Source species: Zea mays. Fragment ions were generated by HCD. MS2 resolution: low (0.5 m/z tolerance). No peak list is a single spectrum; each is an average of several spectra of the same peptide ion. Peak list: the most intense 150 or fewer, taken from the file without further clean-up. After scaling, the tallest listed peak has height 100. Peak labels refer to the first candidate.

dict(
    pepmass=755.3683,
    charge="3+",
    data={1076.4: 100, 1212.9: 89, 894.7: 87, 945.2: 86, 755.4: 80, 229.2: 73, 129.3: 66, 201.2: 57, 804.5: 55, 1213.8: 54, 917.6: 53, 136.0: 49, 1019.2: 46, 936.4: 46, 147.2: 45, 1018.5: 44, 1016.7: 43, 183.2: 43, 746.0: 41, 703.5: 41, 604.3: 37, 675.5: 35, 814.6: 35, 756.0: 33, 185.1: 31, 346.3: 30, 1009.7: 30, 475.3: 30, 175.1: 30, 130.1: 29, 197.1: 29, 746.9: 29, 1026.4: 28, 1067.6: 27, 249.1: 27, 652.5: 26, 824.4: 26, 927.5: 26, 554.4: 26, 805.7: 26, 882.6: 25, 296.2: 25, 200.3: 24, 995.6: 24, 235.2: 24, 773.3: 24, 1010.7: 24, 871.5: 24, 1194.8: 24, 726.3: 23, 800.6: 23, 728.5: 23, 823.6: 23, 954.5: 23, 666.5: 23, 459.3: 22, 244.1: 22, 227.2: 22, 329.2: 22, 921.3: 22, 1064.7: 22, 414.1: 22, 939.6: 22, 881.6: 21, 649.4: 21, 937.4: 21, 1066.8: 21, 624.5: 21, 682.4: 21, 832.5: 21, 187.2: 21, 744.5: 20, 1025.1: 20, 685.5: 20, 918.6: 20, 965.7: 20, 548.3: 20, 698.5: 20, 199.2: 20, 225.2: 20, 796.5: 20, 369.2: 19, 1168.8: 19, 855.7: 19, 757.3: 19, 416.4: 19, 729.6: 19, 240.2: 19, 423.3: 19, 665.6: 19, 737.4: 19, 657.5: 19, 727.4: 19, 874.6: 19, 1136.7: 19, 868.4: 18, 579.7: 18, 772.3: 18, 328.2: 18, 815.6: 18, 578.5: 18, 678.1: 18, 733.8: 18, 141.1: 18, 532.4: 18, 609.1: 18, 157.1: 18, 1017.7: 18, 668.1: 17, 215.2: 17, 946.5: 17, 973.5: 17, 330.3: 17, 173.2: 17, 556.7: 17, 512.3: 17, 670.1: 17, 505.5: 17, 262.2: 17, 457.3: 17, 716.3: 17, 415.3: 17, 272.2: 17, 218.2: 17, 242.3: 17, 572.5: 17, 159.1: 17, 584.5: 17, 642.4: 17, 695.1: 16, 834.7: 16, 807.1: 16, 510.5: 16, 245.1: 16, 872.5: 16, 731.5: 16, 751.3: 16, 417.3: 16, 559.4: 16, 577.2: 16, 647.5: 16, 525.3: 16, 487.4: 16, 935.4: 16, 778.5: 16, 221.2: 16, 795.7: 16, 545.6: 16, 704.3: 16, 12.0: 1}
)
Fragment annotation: 136.0 = imm. Y | 147.2 = y(1) | 201.2 = a(2) | 218.2 = y(2) | 229.2 = b(2) | 346.3 = y(3) | 457.3 = y(4)-H2O | 459.3 = b(4)-H2O or y(8) 2+ | 475.3 = y(4) | 604.3 = y(5) | 675.5 = y(12) 2+ | 703.5 = y(6) | 704.3 = y(6) 13C | 804.5 = y(7) | 805.7 = y(7) 13C | 814.6 = y(14) 2+ | 894.7 = y(15) 2+ | 917.6 = y(8) | 918.6 = y(8) 13C | 945.2 = y(16) 2+ | 1016.7 = y(9) | 1017.7 = y(9) 13C | 1018.5 = y(17) 2+ | 1076.4 = y(18) 2+ | 1212.9 = y(11) | 1213.8 = y(11) 13C
Candidate: IDFTC(+57.02)YDHPVVLTVEEQAK, near certain, 99%
Molecular formula: C101H154N24O33S | Calculated mass: 2263.0831 Da | Bond coverage: 16 of 18 | Order not shown by the fragments: Y6-D7, P9-V10